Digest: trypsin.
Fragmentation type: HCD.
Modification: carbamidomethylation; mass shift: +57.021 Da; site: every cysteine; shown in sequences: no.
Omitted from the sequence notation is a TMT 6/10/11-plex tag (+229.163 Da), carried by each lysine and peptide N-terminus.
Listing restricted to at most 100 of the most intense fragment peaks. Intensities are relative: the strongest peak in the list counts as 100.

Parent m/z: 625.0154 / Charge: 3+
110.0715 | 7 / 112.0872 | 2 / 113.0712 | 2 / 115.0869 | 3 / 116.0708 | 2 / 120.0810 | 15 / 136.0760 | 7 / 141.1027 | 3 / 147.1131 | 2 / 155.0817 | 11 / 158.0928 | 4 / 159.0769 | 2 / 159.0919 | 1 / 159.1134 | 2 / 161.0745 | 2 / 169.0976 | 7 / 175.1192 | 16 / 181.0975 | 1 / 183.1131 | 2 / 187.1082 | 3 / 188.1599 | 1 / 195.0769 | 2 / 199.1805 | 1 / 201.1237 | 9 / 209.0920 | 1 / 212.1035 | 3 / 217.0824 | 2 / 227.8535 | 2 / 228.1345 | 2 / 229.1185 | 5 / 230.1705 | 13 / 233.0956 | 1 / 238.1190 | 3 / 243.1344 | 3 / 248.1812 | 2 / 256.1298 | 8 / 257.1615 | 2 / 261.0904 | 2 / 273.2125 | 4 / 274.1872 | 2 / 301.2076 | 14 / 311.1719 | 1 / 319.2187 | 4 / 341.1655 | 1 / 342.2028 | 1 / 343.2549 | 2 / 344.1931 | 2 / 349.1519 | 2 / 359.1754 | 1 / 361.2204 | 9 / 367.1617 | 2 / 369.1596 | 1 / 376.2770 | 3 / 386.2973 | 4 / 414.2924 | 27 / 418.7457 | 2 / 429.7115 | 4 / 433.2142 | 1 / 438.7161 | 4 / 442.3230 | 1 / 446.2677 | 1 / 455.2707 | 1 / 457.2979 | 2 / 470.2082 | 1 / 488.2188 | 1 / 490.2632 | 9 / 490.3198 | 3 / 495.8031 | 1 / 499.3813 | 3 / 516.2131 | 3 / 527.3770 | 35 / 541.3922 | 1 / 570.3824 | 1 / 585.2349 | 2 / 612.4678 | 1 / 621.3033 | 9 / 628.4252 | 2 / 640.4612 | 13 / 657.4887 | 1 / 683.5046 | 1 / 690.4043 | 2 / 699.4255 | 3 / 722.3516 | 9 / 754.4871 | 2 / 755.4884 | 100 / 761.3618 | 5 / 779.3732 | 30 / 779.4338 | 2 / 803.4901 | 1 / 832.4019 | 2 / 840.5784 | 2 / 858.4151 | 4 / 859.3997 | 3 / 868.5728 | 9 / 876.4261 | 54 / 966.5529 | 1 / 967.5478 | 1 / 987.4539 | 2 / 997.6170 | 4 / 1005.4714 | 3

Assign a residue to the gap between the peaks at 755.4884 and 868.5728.
The gap equals 113.0844 and corresponds to leucine or isoleucine (L/I), which has a residue mass of 113.0841.

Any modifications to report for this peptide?
No modification to report.

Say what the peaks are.
y1 +R = 175.1192, y2 +V = 274.1872, y3 +S = 361.2204, y4 +E = 490.2632, y5 +M = 621.3033, y6 +T = 722.3516, y7 +G = 779.3732, y8 +P = 876.4261, y8++ = 438.7161, y9 +E = 1005.4714, b1 +A = 301.2076, b2 +I = 414.2924, b3 +L = 527.3770, b4 +L = 640.4612, b5 +D = 755.4884, b6 +L = 868.5728, b7 +E = 997.6170, y1-NH3 = 158.0928, y2-NH3 = 257.1615, y3-NH3 = 344.1931, y7-H2O = 761.3618, y8-H2O = 858.4151, y8-NH3 = 859.3997, y8-H2O++ = 429.7115, y9-H2O = 987.4539, a1 = 273.2125, a2 = 386.2973, a3 = 499.3813, a4 = 612.4678, a6 = 840.5784, internal-PG = 155.0817, internal-GT = 159.0769, internal-SV-CO = 159.1134, internal-SV-H2O = 169.0976, internal-SV = 187.1082, internal-LD-CO = 201.1237, internal-ES = 217.0824, internal-LD = 229.1185, internal-TM = 233.0956, internal-PGT-H2O = 238.1190, internal-LE = 243.1344, internal-PGT = 256.1298, internal-ME = 261.0904, internal-LLD = 342.2028, internal-PGTME = 516.2131, imm. R-NH3 = 112.0872, cleaved tag = 230.1705

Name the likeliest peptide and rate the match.
AILLDLEPGTMESVR
Match confidence: confident, 99%